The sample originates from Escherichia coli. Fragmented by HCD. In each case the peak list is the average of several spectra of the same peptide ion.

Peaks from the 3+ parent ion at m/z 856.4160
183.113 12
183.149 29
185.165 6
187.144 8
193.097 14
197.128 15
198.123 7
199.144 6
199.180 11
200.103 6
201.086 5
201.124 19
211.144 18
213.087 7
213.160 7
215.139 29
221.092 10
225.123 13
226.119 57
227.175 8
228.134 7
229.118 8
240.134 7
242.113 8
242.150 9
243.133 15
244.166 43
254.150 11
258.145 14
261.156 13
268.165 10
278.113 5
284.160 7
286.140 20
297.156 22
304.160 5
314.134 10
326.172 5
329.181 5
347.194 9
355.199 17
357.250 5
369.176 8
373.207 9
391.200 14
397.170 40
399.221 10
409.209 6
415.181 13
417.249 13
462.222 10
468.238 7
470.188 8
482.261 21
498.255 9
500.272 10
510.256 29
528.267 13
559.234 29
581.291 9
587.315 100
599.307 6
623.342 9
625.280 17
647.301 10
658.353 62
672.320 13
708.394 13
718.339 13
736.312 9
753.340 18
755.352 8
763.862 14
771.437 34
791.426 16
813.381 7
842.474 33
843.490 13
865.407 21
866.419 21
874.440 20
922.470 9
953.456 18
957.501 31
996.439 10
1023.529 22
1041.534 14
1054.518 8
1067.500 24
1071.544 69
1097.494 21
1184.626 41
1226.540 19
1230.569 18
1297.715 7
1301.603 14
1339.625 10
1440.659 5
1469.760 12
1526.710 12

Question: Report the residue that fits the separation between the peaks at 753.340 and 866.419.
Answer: The residue matching the gap of 113.079 is leucine or isoleucine (L/I), residue mass 113.084.

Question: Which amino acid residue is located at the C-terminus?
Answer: Residue: lysine (K).

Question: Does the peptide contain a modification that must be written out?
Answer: No, there is none to report.

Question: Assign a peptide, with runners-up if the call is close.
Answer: PLPDTLATMTPQAYNSIQYDAEK
Estimated probability: 0.99
Other possibilities: none

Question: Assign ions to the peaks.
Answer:
- 183.149: a2
- 1067.500: y9
- 1023.529: b10-H2O
- 297.156: int. PQA
- 866.419: y7
- 953.456: y8
- 753.340: y6
- 211.144: b2
- 1230.569: y10
- 625.280: y5
- 791.426: b8-H2O
- 1041.534: b10
- 763.862: y13²⁺
- 258.145: y2-H2O
- 1301.603: y11
- 708.394: b7
- 1526.710: y13
- 462.222: y4
- 314.134: int. PDT
- 347.194: y3
- 498.255: int. PDTLA
- 736.312: y6-NH3
- 922.470: b9-H2O
- 755.352: y13-NH3²⁺
- 599.307: int. PDTLAT
- 326.172: int. LPD
- 329.181: y3-H2O

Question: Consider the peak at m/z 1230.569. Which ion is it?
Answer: The peak at m/z 1230.569 is assigned to y10, which represents the last 10 residues (YNSIQYDAEK), charge 1+.

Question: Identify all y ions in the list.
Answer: y3, y4, y5, y6, y7, y8, y9, y10, y11 and y13.